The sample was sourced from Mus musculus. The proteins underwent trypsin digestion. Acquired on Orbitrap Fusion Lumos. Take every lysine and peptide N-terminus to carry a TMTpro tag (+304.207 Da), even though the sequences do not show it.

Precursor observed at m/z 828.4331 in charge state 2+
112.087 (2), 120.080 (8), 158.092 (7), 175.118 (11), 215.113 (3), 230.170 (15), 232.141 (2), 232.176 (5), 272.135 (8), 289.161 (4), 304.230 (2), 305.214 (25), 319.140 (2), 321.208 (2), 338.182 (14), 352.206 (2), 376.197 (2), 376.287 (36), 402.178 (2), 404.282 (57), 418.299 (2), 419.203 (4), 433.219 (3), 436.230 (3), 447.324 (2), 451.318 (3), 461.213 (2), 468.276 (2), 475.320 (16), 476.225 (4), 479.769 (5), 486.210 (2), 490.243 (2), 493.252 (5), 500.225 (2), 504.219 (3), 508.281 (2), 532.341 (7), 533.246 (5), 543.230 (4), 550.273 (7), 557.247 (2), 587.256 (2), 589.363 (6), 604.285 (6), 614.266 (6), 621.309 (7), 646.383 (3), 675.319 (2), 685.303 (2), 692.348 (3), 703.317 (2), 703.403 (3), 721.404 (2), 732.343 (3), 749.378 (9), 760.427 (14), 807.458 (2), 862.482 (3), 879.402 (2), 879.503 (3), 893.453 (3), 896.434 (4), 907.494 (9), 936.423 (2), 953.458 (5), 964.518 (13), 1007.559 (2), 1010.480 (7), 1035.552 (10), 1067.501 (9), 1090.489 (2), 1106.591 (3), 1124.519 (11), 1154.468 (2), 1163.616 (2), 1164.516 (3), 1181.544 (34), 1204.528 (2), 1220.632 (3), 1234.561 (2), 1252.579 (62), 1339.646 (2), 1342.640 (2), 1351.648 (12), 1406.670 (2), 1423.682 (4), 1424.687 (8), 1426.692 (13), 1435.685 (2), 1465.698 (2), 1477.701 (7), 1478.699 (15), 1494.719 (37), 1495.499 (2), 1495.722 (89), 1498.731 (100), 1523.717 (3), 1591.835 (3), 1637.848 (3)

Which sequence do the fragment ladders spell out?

The precursor has m/z 828.4331 and charge 2+, which gives a neutral mass of 1654.852 Da.

Start at 19.018 (water plus a proton) and follow the y series from the C-terminus:
y1 175.118: +156.100 = R
y2 232.141: +57.023 = G
y3 289.161: +57.020 = G
y4 436.230: +147.069 = F
y5 493.252: +57.022 = G
y6 550.273: +57.021 = G
y7 621.309: +71.036 = A
y8 692.348: +71.039 = A
y10 896.434: +204.086 = tentatively F + G, order unknown
y11 953.458: +57.024 = G
y12 1010.480: +57.022 = G
y13 1067.501: +57.021 = G
y14 1124.519: +57.018 = G
y15 1181.544: +57.025 = G
y16 1252.579: +71.035 = A
Delta mass, final y ion to intact peptide (MH+): 403.28 = V with the terminal +304.21

Take a proton (1.007) as the start and read the b series from the N-terminus:
b1 404.282: +403.275 = V with the terminal +304.21
b2 475.320: +71.038 = A
b3 532.341: +57.021 = G
b4 589.363: +57.022 = G
b5 646.383: +57.020 = G
b6 703.403: +57.020 = G
b7 760.427: +57.024 = G
b8 907.494: +147.067 = F
b9 964.518: +57.024 = G
b10 1035.552: +71.034 = A
b11 1106.591: +71.039 = A
b12 1163.616: +57.025 = G
b13 1220.632: +57.016 = G

Matched peptide: VAGGGGGFGAAGGFGGR. Calculated mass: 1654.850 Da.

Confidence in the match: very strong, 99%
Fragment annotation: R-NH3 immonium 112.09, F immonium 120.08, y1-NH3 158.09, y1 175.12, y2-NH3 215.11, y2 232.14, y3-NH3 272.14, y3 289.16, intact tag 305.21, internal GGGF 319.14, a1 376.29, b1 404.28, y4-NH3 419.20, y4 436.23, a2 447.32, b2 475.32, y5-NH3 476.23, y5 493.25, b3 532.34, y6-NH3 533.25, y6 550.27, b4 589.36, y7-NH3 604.29, y7 621.31, b5 646.38, y8-NH3 675.32, y8 692.35, b6 703.40, y9-NH3 732.34, b7 760.43, y10-NH3 879.40, a8 879.50, y10 896.43, b8 907.49, y11-NH3 936.42, y11 953.46, b9 964.52, a10 1007.56, y12 1010.48, b10 1035.55, y13 1067.50, b11 1106.59, y14 1124.52, b12 1163.62, y15-NH3 1164.52, y15 1181.54, b13 1220.63, y16 1252.58